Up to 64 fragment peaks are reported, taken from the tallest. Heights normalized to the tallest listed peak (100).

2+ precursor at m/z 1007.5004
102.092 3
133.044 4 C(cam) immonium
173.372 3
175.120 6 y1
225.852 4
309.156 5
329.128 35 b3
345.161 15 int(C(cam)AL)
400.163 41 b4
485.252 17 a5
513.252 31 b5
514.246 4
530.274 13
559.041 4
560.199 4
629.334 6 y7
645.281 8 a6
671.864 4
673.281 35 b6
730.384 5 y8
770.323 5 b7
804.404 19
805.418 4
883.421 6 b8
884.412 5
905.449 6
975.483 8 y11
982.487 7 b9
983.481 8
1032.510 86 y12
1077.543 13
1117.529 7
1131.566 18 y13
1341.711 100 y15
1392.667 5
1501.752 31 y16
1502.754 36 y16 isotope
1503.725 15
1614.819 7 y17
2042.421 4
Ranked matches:
* PAC(cam)ALC(cam)PLVGGTSTGGPATAR (prob. 0.99)
Precursor mass error: +4.5 ppm
Cleavages seen: 11 of 20
Taxon: Homo sapiens
Measured neutral mass: 2012.986 Da

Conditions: In terms of species, the sample is from Homo sapiens. Sample details: material: cell line; strain: IOSE7675. Proteolytic enzyme: trypsin. Frag. method: HCD.